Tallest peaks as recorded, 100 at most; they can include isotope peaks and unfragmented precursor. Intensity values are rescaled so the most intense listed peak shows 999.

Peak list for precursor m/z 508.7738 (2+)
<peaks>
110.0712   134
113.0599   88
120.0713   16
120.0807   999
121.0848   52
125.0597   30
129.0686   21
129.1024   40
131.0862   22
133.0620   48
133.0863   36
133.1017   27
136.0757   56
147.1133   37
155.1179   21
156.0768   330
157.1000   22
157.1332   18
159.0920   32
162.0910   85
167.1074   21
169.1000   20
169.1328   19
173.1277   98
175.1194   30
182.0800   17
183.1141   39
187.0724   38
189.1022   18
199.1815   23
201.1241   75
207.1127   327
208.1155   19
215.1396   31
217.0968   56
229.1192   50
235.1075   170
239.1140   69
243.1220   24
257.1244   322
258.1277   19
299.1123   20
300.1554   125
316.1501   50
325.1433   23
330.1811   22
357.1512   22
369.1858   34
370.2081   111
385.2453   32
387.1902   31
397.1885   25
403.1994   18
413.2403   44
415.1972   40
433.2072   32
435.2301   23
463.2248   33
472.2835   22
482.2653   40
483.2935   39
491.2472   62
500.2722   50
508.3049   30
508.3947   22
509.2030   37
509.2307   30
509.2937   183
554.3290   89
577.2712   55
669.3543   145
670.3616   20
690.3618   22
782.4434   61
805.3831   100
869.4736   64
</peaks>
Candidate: FSLDALITH
Probability: 0.99
Next best: none
Mods: none; Elemental formula: C47H73N11O14; Monoisotopic mass: 1015.5338 Da; Share of listed intensity explained: 68%; Bonds covered: 8 of 8; Observed mass: 1015.533 Da; Specificity: one end was not made by the enzyme; Residues the ladder does not order: none
What each peak is: y1 at 156.0768, y2 at 257.1244, y3 at 370.2081, y4 at 483.2935, y5 at 554.3290, y6 at 669.3543, y7 at 782.4434, y8 at 869.4736, b2 at 235.1075, y2-H2O at 239.1140, b2-H2O at 217.0968, b3-H2O at 330.1811, a2 at 207.1127, SL-CO internal at 173.1277, SL-H2O internal at 183.1141, DA internal at 187.0724, SL internal at 201.1241, IT internal at 215.1396, LD internal at 229.1192, LDA internal at 300.1554, SLD internal at 316.1501, SLDA internal at 387.1902, LDAL internal at 413.2403, immonium H at 110.0712, immonium F at 120.0807, immonium F M+1 at 121.0848, a2 M+1 at 208.1155, y2 M+1 at 258.1277, y6 M+1 at 670.3616

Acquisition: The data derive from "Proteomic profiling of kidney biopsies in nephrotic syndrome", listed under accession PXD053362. The sample was sourced from Homo sapiens. Sample conditions: material: laser-microdissected kidney biopsy tissue (FFPE); clinical group: idiopathic nephrotic syndrome. Digestion: trypsin. The instrument was Orbitrap Exploris 480, and the fragmentation method was HCD.